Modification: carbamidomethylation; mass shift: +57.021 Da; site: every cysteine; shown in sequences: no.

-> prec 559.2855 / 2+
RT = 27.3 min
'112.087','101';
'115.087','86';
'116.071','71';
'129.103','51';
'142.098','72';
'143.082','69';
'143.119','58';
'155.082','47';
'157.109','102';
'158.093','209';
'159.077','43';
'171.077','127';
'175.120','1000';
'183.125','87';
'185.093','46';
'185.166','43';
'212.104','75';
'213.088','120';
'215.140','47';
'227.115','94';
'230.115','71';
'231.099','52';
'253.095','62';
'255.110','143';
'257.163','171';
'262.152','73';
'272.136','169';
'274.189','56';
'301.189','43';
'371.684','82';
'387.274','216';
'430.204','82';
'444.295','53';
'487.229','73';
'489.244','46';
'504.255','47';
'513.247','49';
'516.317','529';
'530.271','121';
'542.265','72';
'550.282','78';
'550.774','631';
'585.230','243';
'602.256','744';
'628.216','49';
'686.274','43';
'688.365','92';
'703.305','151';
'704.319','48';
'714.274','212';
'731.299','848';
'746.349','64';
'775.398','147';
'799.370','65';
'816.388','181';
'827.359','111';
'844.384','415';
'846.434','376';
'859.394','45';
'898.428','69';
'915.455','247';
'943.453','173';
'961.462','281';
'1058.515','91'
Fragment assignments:
175.120  y1
731.299  b7
602.256  b6
550.774  parent-NH3++
516.317  y4
844.384  b8
846.434  y8
961.462  y9
915.455  a9
585.230  b6-NH3
387.274  y3
714.274  b7-NH3
158.093  y1-NH3
816.388  a8
943.453  b9
257.163  y2-NH3
272.136  b2
703.305  a7
775.398  y7
255.110  b2-NH3
827.359  b8-NH3
157.109  y1-H2O
112.087  R-NH3 immonium
688.365  y6
430.204  b4
550.282  parent-H2O++
487.229  b5
274.189  y2
159.077  int AS
Ranked matches:
* RN(+0.98)ASGDELVR | firm, 99%
Calculated mass: 1116.5524 Da
Backbone bonds with an ion: 9 of 9
Precursor neutral mass: 1116.556 Da

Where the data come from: Source species: Homo sapiens. Experimental condition: material: decellularized lung tissue. Protease for the digest: trypsin. Acquisition details: instrument Orbitrap Fusion Lumos, fragmentation HCD.